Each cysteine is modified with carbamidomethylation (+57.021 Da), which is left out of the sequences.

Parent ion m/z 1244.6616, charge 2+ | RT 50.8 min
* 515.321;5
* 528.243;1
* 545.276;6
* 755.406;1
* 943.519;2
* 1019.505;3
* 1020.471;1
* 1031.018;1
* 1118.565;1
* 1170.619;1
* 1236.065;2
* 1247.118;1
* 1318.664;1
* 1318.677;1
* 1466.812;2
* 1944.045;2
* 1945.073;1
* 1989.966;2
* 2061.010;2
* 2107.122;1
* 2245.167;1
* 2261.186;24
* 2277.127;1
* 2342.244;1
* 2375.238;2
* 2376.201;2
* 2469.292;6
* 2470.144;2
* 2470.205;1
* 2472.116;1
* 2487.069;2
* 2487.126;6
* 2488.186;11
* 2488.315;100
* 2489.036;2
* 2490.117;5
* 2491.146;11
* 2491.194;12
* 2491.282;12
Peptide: INPGYPIEYTAVNINSNLPATVK - 90%
Modified residues: none; Formula: C113H178N28O35; Theoretical neutral mass: 2487.3009 Da; Intensity explained: 61%; Bonds covered: 9 of 22; Order not fixed by the main ion series: P3-G4, P6-I7, E8-V12, N13-I14, N15-L18, P19-V22
Labelled peaks:
515.321: y5
528.243: b5-NH3
545.276: b5
755.406: b7
943.519: y9
1318.664: b12
1944.045: y18
2107.122: y19
2261.186: y21
2342.244: b22
2375.238: y22
2488.315: precursor

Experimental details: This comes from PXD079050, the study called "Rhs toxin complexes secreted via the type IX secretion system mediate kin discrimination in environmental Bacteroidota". Sample origin: Chryseobacterium nematophagum. Sample conditions: material: culture supernatant (secreted proteins); time: overnight culture; extract: TCA precipitation. The enzyme used for digestion was trypsin. The mass spectrometer used for acquisition was timsTOF HT.